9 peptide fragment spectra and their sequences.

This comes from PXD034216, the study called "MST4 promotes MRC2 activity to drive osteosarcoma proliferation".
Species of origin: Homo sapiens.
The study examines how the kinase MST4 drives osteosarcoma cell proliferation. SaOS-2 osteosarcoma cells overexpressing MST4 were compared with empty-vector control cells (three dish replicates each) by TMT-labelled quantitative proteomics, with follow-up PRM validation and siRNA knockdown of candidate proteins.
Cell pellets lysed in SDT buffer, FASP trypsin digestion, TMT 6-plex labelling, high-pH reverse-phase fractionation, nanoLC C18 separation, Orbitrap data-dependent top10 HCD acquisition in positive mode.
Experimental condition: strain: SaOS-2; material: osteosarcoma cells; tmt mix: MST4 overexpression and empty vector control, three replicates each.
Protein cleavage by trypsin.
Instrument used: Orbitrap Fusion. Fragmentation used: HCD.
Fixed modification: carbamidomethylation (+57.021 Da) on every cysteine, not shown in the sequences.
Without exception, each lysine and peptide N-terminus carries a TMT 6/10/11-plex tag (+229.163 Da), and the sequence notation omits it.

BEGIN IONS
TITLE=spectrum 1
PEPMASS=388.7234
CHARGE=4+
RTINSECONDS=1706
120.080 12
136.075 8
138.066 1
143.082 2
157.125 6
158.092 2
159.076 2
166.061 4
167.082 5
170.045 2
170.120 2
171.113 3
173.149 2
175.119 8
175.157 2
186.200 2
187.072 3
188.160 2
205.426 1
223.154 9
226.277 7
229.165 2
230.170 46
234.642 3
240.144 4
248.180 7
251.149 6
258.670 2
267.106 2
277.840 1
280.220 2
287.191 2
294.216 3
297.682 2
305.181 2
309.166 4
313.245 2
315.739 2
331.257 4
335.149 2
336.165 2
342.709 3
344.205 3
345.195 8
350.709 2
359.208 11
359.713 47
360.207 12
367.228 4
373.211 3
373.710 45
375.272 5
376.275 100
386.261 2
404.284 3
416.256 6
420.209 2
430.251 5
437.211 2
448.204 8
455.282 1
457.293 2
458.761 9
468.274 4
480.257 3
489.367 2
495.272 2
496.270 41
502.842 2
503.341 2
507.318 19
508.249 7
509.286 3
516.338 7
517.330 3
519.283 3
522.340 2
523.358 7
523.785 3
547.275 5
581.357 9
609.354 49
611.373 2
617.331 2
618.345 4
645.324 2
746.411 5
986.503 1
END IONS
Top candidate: EHIHIGEMK
ID confidence: 99%
Elemental formula: C63[13C]8H116N16[15N]2O18S; Observed mass: 1550.864 Da
What each peak is:
y1 +K 376.275
y2 +M 507.318
b1 +E 359.208
b2 +H 496.270
b3 +I 609.354
b3^2 305.181
b4 +H 746.411
b4^2 373.710
b5^2 +I 430.251
b6^2 +G 458.761
y3-H2O 618.345
a2 468.274
a3 581.357
internal-GE-CO 159.076
internal-IG 171.113
internal-GE 187.072
internal-HI-CO 223.154
internal-HI 251.149
internal-HIGE 437.211
intact tag 230.170

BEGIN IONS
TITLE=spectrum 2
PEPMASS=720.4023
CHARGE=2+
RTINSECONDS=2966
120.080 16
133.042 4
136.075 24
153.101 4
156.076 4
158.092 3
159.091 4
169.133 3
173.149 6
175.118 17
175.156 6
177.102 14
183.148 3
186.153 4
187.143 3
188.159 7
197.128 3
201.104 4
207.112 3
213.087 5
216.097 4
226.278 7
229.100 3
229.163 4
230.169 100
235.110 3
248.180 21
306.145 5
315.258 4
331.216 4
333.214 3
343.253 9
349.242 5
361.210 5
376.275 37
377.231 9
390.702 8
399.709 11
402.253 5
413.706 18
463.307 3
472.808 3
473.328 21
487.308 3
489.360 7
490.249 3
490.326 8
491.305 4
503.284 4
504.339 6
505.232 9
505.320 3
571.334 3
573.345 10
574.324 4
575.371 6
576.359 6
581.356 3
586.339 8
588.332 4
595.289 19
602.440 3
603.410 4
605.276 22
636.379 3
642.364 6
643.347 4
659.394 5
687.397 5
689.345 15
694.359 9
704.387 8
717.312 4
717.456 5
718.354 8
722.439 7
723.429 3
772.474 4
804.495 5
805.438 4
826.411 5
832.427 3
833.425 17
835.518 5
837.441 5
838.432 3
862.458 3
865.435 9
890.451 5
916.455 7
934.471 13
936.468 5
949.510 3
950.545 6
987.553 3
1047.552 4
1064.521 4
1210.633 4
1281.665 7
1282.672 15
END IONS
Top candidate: MEDIFAQK
ID confidence: 99%
Elemental formula: C59[13C]8H108N12[15N]2O18S; Observed mass: 1438.790 Da
What each peak is:
y1 +K 376.275
y2 +Q 504.339
y3 +A 575.371
y4 +F 722.439
y5 +I 835.518
y6 +D 950.545
b1 +M 361.210
b2 +E 490.249
b3 +D 605.276
b4 +I 718.354
b5 +F 865.435
b6 +A 936.468
b7 +Q 1064.521
y2-NH3 487.308
a1 333.214
imm(F) 120.080
intact tag 230.169

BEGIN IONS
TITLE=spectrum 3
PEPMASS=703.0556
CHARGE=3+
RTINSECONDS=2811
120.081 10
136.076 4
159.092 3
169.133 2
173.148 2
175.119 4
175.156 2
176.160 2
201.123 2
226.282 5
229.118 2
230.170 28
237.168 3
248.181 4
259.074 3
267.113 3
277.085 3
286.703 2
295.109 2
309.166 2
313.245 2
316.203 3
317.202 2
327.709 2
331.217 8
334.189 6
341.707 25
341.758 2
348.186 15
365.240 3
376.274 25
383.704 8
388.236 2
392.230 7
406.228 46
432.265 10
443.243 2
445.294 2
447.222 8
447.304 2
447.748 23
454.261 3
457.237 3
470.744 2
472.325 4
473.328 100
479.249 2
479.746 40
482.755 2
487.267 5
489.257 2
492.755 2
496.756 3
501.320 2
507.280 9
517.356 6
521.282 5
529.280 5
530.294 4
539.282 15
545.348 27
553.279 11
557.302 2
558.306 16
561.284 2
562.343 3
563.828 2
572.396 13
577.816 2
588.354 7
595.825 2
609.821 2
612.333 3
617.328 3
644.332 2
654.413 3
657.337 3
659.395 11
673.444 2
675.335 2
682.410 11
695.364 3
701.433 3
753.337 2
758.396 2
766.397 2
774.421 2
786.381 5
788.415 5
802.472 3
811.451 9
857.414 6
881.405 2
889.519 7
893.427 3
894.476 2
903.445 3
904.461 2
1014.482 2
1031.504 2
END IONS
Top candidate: TTIHEM[Oxidation]FLSTLDPK
ID confidence: 99%
Elemental formula: C89[13C]8H157N19[15N]2O28S; Observed mass: 2106.145 Da
What each peak is:
y1 +K 376.274
y2 +P 473.328
y2^2 237.168
y3 +D 588.354
y4 +L 701.433
y6 +ST 889.519
b1 +T 331.217
b2 +T 432.265
b3 +I 545.348
b4 +H 682.410
b4^2 341.707
b5 +E 811.451
b5^2 406.228
b6^2 +M[Oxidation] 479.746
b7^2 +F 553.279
b8^2 +L 609.821
b6-H2O^2 470.744
b9-H2O^2 644.332
a3 517.356
a4 654.413
internal-LS 201.123
internal-LD 229.118
internal-EM[Oxidation]-H2O 259.074
internal-M[Oxidation]F-CO 267.113
internal-EM[Oxidation] 277.085
internal-M[Oxidation]F 295.109
imm(F) 120.081
intact tag 230.170

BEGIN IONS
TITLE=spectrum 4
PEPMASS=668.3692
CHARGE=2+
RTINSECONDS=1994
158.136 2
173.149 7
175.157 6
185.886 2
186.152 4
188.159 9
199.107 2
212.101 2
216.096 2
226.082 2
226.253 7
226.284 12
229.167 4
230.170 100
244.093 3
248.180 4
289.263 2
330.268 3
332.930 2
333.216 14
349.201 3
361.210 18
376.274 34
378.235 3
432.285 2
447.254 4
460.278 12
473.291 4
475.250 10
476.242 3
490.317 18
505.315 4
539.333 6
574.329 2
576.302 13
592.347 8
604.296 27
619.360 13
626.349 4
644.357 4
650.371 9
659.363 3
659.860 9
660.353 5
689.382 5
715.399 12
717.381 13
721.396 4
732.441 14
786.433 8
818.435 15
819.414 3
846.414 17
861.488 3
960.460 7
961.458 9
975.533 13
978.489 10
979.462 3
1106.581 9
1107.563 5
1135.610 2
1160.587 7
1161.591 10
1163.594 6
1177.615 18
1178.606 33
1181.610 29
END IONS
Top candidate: MNELENK
ID confidence: 99%
Elemental formula: C51[13C]8H100N12[15N]2O18S; Observed mass: 1334.724 Da
What each peak is:
y1 +K 376.274
y2 +N 490.317
y3 +E 619.360
y4 +L 732.441
y5 +E 861.488
y6 +N 975.533
b1 +M 361.210
b2 +N 475.250
b3 +E 604.296
b4 +L 717.381
b5 +E 846.414
b6 +N 960.460
y2-NH3 473.291
a1 333.216
a2 447.254
a3 576.302
a4 689.382
parent-H2O^2 659.363
parent-NH3^2 659.860
intact tag 230.170

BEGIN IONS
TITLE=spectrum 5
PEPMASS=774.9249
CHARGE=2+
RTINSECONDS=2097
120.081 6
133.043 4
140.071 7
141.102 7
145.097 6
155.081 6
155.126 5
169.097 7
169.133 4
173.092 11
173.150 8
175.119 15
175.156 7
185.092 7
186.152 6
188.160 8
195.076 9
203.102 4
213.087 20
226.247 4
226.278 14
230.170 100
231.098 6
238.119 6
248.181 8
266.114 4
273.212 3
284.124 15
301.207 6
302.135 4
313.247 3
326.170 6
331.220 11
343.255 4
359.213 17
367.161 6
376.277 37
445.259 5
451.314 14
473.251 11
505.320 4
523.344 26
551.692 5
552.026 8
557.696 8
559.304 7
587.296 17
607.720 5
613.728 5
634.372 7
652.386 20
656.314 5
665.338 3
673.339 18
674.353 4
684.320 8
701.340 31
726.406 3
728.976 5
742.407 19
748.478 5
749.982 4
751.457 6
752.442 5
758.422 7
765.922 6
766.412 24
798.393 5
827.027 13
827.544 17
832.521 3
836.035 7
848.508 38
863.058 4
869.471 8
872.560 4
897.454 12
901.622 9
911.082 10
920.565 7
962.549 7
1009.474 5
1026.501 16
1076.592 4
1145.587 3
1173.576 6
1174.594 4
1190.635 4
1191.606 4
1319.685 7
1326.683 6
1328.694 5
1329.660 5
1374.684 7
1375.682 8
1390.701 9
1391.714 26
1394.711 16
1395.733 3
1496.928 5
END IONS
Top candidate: ENNNPVEFK
ID confidence: 99%
Elemental formula: C63[13C]8H111N15[15N]2O21; Observed mass: 1547.835 Da
What each peak is:
y1 +K 376.277
y2 +F 523.344
y3 +E 652.386
y4 +V 751.457
y5 +P 848.508
y6 +N 962.549
y7 +N 1076.592
y8 +N 1190.635
b1 +E 359.213
b2 +N 473.251
b3 +N 587.296
b4 +N 701.340
b5 +P 798.393
b6 +V 897.454
b7 +E 1026.501
b8 +F 1173.576
y3-H2O 634.372
b4-NH3 684.320
b7-NH3 1009.474
a1 331.220
a2 445.259
a3 559.304
a6 869.471
parent-H2O^2 765.922
parent-NH3^2 766.412
internal-PVE 326.170
imm(F) 120.081
intact tag 230.170

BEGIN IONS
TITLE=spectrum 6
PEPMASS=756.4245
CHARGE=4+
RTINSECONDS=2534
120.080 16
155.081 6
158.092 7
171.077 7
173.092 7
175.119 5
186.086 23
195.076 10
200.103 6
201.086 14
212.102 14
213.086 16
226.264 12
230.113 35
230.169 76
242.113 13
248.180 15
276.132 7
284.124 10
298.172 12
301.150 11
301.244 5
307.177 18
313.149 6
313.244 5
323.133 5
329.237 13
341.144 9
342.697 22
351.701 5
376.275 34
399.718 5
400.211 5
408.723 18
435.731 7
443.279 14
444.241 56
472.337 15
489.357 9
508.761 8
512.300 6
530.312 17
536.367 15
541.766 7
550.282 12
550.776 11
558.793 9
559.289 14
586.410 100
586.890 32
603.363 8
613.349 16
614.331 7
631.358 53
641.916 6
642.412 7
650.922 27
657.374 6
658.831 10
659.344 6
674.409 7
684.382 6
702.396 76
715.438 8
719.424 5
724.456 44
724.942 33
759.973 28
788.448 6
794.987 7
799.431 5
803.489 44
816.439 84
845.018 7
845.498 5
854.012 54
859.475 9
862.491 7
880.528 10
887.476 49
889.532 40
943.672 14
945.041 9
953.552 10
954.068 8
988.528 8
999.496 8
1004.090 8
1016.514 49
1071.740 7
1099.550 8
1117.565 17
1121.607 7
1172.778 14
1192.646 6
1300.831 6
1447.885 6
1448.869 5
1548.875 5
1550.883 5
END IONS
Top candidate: VNSTANAETQATSAFQTQKPLK
ID confidence: 99%
Elemental formula: C123[13C]12H223N32[15N]3O42; Observed mass: 3021.669 Da
What each peak is:
y1 +K 376.275
y2 +L 489.357
y3 +P 586.410
y4 +K 943.672
y4^2 472.337
y5^2 +Q 536.367
y6 +T 1172.778
y6^2 586.890
y7 +Q 1300.831
y7^2 650.922
y8 +F 1447.885
y8^2 724.456
y9^2 +A 759.973
y10^2 +S 803.489
y11^2 +T 854.012
y12^2 +A 889.532
y13^2 +Q 953.552
y14^2 +T 1004.090
b1 +V 329.237
b2 +N 443.279
b3 +S 530.312
b4 +T 631.358
b5 +A 702.396
b6 +N 816.439
b7 +A 887.476
b8 +E 1016.514
b9 +T 1117.565
y7-H2O^2 641.916
y7-NH3^2 642.412
y11-NH3^2 845.498
y12-H2O^2 880.528
y13-NH3^2 945.041
b3-H2O 512.300
b4-H2O 613.349
b4-NH3 614.331
b5-H2O 684.382
b8-NH3 999.496
b9-H2O 1099.550
a1 301.244
a4 603.363
a6 788.448
a8 988.528
internal-TA-H2O 155.081
internal-AN-CO 158.092
internal-TA 173.092
internal-AN 186.086
internal-QA 200.103
internal-AE 201.086
internal-TQ-H2O 212.102
internal-TQ 230.113
internal-FQ 276.132
internal-TQA 301.150
imm(F) 120.080
intact tag 230.169

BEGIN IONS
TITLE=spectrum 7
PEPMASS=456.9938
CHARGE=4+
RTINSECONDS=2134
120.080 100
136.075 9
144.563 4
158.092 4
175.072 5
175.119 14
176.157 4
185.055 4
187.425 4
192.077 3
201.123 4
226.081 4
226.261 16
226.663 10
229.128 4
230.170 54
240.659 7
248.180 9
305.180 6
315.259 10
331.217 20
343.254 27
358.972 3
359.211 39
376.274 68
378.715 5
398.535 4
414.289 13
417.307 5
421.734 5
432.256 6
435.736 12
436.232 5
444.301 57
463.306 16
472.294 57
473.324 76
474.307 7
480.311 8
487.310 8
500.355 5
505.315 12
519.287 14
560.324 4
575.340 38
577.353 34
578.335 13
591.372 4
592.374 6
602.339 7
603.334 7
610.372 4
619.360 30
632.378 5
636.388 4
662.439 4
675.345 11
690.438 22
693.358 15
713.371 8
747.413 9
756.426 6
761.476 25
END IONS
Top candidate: LHEFNAHDLSSVAR
ID confidence: 99%
Elemental formula: C77[13C]4H126N23[15N]O24; Observed mass: 1823.946 Da
What each peak is:
y1 +R 175.119
y4 +SVA 432.256
y5 +S 519.287
y6 +L 632.378
y7 +D 747.413
b1 +L 343.254
b2 +H 480.311
b2^2 240.659
b3^2 +E 305.180
b4 +F 756.426
b4^2 378.715
b5^2 +N 435.736
b8^3 +AHD 398.535
b9^3 +L 436.232
y1-NH3 158.092
y2-NH3 229.128
a1 315.259
imm(F) 120.080
intact tag 230.170

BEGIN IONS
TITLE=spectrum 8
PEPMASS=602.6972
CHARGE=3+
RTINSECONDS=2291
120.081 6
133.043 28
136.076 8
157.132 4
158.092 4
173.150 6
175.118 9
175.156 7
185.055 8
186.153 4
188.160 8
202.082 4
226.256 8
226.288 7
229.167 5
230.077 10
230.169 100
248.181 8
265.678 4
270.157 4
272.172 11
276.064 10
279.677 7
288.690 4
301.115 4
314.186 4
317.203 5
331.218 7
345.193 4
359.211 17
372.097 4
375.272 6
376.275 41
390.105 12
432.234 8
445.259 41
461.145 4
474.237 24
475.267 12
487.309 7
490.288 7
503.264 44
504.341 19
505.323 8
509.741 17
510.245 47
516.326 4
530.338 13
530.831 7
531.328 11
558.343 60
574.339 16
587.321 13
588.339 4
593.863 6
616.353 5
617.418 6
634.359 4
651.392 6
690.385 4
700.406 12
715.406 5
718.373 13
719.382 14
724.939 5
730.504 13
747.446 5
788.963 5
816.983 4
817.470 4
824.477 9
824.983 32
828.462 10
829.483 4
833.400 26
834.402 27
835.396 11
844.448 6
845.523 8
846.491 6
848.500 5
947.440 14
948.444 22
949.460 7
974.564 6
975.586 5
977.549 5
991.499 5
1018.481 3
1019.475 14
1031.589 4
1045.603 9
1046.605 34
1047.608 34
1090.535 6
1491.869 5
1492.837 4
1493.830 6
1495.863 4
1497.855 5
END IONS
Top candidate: ELKETLEEK
ID confidence: 90%
Elemental formula: C72[13C]12H143N14[15N]3O25; Observed mass: 1805.070 Da
What each peak is:
y1 +K 376.275
y2 +E 505.323
y3 +E 634.359
y4 +L 747.446
y5 +T 848.500
y6 +E 977.549
b1 +E 359.211
b7^2 651.392
y2-H2O 487.309
y3-H2O 616.353
a1 331.218
intact tag 230.169

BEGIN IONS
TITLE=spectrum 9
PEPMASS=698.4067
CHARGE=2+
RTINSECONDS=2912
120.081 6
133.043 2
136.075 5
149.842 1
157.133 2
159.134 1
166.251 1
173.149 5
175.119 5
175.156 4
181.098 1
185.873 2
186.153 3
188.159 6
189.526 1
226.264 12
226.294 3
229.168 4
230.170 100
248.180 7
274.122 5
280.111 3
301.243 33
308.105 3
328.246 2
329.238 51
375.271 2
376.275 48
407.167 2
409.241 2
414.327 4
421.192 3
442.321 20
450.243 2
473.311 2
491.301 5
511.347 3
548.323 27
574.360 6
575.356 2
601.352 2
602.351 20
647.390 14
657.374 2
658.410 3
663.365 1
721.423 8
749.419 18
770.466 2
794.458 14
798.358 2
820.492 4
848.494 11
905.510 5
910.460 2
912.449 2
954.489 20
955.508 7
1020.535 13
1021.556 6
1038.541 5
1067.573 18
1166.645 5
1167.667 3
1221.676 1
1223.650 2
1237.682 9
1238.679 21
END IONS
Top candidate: VICFVGDK
ID confidence: 99%
Elemental formula: C58[13C]8H108N12[15N]2O16S; Observed mass: 1394.799 Da
What each peak is:
y1 +K 376.275
y2 +D 491.301
y3 +G 548.323
y4 +V 647.390
y5 +F 794.458
y6 +C 954.489
y7 +I 1067.573
b1 +V 329.238
b2 +I 442.321
b3 +C 602.351
b4 +F 749.419
b5 +V 848.494
b6 +G 905.510
b7 +D 1020.535
a1 301.243
a2 414.327
a3 574.360
a4 721.423
a5 820.492
internal-IC 274.122
internal-CF-CO 280.111
internal-CF 308.105
internal-ICF 421.192
imm(F) 120.081
imm(C(cam)) 133.043
intact tag 230.170